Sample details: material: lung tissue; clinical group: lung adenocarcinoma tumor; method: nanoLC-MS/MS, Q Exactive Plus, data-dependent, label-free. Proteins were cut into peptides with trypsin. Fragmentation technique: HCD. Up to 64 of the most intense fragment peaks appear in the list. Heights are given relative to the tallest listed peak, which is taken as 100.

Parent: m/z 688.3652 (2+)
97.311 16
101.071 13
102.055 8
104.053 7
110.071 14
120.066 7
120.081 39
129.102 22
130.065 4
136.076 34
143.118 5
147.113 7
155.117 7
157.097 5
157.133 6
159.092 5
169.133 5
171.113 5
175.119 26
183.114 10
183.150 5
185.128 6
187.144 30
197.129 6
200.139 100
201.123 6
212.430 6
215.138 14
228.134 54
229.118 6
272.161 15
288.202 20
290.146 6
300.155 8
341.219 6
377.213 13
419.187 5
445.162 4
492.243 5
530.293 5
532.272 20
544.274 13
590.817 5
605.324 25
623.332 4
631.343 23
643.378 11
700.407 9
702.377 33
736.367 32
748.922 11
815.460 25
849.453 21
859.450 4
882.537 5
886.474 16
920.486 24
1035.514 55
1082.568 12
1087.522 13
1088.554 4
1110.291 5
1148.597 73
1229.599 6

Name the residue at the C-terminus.
Residue: arginine (R).

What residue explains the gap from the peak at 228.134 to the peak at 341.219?
Measured gap 113.085 versus residue mass 113.084: a match to leucine or isoleucine (L/I).

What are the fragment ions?
175.119 y1, 377.213 y3, 492.243 y4, 605.324 y5, 736.367 y6, 849.453 y7, 920.486 y8, 1035.514 y9, 1148.597 y10, 631.343 y11++, 228.134 b2, 341.219 b3, 200.139 a2, 157.133 int AL-CO, 185.128 int AL, 201.123 int LD-CO, 229.118 int LD, 300.155 int LDA, 104.053 immonium M

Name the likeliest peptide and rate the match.
NILDALMLN(+0.98)TTR
Match probability: 99%

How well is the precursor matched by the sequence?
The error is -1.3 ppm, given a calculated m/z of 688.3661.